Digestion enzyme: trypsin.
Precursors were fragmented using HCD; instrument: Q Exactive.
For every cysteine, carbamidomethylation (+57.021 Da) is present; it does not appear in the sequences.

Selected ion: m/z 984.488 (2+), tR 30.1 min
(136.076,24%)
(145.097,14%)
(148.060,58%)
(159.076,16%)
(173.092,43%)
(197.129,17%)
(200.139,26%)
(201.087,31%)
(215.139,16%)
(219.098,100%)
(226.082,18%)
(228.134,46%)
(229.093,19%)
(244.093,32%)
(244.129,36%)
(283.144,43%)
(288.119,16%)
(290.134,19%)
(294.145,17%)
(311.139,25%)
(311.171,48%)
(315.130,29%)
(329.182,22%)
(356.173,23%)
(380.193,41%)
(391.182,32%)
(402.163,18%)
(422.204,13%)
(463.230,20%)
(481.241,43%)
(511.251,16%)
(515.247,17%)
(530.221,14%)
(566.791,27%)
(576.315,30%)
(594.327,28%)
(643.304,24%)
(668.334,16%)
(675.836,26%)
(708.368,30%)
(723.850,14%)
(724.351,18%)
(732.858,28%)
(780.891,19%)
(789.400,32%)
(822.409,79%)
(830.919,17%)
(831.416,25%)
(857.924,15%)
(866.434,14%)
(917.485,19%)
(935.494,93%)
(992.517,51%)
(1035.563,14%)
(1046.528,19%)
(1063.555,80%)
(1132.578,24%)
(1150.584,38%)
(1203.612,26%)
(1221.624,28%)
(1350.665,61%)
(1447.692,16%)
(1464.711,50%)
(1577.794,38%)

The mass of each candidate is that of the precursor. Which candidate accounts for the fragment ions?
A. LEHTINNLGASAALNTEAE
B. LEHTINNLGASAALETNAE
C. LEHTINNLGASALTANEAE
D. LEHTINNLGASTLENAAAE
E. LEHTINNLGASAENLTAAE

It is E, LEHTINNLGASAENLTAAE. A count of matched b and y ions gives 12 for A, 12 for B, 12 for C, 12 for D and 20 for E.

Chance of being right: 0.99
Assignments:
219.098	y2
935.494	b8
1063.555	b10
822.409	b7
1350.665	b13
148.060	y1
992.517	b9
1464.711	b14
311.171	internal-TIN-H2O
228.134	internal-IN
481.241	b4
173.092	internal-TA
380.193	b3
1150.584	b11
1577.794	b15
244.129	internal-TAA
244.093	internal-EN
391.182	y4
789.400	b15²⁺
201.087	y2-H2O
576.315	b5-H2O
708.368	b6
315.130	internal-AEN
594.327	b5
1221.624	b12
732.858	b14²⁺
566.791	b11-H2O²⁺
1203.612	b12-H2O
200.139	internal-IN-CO
675.836	b13²⁺
831.416	b16-NH3²⁺
1132.578	b11-H2O
329.182	internal-TIN
463.230	b4-H2O
290.134	y3
229.093	internal-NN
1046.528	b10-NH3
780.891	b15-NH3²⁺
917.485	b8-H2O
724.351	b14-NH3²⁺
402.163	internal-SAEN
226.082	internal-EN-H2O
830.919	b16-H2O²⁺
288.119	internal-SAE
159.076	internal-AS
1447.692	b14-NH3
215.139	a2
866.434	b17-H2O²⁺
145.097	internal-TA-CO
1035.563	a10
723.850	b14-H2O²⁺